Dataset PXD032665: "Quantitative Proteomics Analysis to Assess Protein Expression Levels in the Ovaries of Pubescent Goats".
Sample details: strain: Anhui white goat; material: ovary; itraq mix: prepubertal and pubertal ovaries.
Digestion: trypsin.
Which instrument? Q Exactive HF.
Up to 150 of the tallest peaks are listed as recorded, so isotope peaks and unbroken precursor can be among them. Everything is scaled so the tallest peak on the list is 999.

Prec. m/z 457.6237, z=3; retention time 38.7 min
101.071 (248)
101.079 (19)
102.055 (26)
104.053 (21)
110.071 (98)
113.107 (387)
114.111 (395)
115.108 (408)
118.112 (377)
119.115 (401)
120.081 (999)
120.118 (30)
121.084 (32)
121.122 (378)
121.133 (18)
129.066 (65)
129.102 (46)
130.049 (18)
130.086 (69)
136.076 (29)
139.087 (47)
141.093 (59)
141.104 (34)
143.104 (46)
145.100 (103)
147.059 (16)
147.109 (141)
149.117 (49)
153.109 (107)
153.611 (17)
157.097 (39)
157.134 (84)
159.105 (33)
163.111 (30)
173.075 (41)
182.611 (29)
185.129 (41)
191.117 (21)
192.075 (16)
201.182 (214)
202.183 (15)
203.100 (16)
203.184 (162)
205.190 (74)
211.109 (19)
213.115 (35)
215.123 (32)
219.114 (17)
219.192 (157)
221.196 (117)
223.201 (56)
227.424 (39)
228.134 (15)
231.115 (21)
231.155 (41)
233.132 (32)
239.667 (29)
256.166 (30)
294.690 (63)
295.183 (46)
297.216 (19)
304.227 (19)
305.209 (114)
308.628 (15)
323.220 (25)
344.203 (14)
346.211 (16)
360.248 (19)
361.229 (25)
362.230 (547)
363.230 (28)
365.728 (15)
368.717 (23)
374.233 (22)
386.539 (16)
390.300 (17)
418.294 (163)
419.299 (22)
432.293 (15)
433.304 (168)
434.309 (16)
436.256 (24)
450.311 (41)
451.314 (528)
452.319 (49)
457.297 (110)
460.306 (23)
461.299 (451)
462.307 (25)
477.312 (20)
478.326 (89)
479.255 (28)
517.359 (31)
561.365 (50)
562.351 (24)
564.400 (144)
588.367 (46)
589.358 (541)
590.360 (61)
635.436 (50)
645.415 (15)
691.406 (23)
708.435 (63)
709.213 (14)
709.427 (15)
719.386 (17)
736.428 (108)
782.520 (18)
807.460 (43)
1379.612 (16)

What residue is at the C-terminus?
The residue is lysine (K).

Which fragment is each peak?
y1 451.314, y2 564.400, y3 635.436, b1 362.230, b2 461.299, b3 589.358, b4 736.428, b5 807.460, a2 433.304, a3 561.365, a4 708.435, internal AI-CO 157.134, internal AI 185.129, internal VQ 228.134, imm(Q) 101.071, cleaved tag 305.209, reporter ion 113.107, reporter ion 114.111, reporter ion 115.108, reporter ion 118.112, reporter ion 119.115, reporter ion 120.118, reporter ion 121.122, b1 13C 363.230, a2 13C 434.309, y1 13C 452.319, b2 13C 462.307, b3 13C 590.360

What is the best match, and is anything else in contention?
(itraq8)-GVQFAIK(itraq8)
Confidence in the match: 99%

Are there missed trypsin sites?
The peptide contains none.

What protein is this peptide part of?
Phosphatidylglycerophosphatase and protein-tyrosine phosphatase 1 (A0A8C2RSW7), residues 148 to 154; it is shared, with other genes numbering 1.